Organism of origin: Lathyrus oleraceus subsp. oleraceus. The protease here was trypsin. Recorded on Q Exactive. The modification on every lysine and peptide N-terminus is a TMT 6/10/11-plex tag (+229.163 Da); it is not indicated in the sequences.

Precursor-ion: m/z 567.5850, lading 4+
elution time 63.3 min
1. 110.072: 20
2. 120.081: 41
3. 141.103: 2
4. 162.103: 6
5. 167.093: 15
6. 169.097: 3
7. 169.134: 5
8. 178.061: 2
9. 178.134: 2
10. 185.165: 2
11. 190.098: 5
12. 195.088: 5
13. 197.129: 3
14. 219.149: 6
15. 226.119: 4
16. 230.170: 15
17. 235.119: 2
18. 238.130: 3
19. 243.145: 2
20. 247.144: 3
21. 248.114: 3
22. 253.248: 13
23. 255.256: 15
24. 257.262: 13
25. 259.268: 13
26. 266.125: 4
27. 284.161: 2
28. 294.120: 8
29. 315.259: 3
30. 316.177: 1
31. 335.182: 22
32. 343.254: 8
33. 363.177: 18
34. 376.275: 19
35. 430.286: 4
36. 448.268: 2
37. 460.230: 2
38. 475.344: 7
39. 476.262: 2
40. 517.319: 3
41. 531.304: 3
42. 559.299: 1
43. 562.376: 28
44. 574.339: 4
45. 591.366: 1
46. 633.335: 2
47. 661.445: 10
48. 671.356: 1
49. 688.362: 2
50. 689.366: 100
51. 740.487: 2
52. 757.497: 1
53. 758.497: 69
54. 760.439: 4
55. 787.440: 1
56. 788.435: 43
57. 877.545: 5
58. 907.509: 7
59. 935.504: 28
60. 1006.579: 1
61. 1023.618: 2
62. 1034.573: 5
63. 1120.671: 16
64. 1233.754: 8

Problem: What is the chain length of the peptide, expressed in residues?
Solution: 18 residues in total.

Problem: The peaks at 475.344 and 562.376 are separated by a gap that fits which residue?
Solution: Observed 87.032, residue mass 87.032, matched to serine (S).

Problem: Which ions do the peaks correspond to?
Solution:
376.275 y1
475.344 y2
562.376 y3
661.445 y4
758.497 y5
1023.618 y8
1120.671 y9
1233.754 y10
343.254 b1
430.286 b2
517.319 b3
574.339 b4
689.366 b5
788.435 b6
935.504 b7
1034.573 b8
740.487 y5-H2O
877.545 y6-H2O
671.356 b5-H2O
315.259 a1
760.439 a6
907.509 a7
1006.579 a8
141.103 int. PA-CO
167.093 int. GH-CO
169.097 int. PA
169.134 int. PV-CO
195.088 int. GH
197.129 int. PV
219.149 int. VF-CO
226.119 int. PAG
235.119 int. HP
247.144 int. VF
266.125 int. AGH
284.161 int. PVS
363.177 int. PAGH
460.230 int. PAGHP
559.299 int. PAGHPV
110.072 imm. H
120.081 imm. F
230.170 cleaved tag

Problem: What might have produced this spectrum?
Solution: LSSGDVFVIPAGHPVSVK - 99%

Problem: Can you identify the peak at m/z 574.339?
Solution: m/z 574.339: b4, the first 4 residues (LSSG), charge 1+.

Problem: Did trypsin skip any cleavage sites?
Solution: None.